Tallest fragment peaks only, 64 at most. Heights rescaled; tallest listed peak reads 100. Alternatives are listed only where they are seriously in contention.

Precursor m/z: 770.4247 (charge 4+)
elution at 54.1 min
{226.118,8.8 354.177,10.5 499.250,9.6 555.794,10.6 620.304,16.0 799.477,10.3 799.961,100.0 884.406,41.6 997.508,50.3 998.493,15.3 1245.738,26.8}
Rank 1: RPSDEDLALLEAAVPQQPLHVAVVLAGNR
Confidence: 90%
Also possible: none found
Modifications: none | Chemical formula: C135H224N40O42 | Calculated monoisotopic mass: 3077.6622 Da | Intensity explained: 95% | Bond coverage: 7 of 28 | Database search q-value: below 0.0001 | Protein: Phenylalanine--tRNA ligase beta subunit (pheT, A0A9R0UB49) | Position in protein: 634-662 | Observed mass: 3077.670 Da | Order not fixed by the main ion series: R1-A8, A12-V14, P15-Q17, P18-V21, A22-R29
Peak labels: 226.118 = int(PQ), 354.177 = int(PQQ), 499.250 = b9 2+, 555.794 = b10 2+, 620.304 = b11 2+, 799.477 = y8, 799.961 = y15 2+, 884.406 = b8, 997.508 = b9, 1245.738 = y12

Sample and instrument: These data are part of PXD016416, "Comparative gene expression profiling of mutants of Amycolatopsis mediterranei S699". The sample under study is from Amycolatopsis mediterranei S699. The sample: material: cells. The protein sample was treated with trypsin for digestion. The experiment used Q Exactive as its mass spectrometer.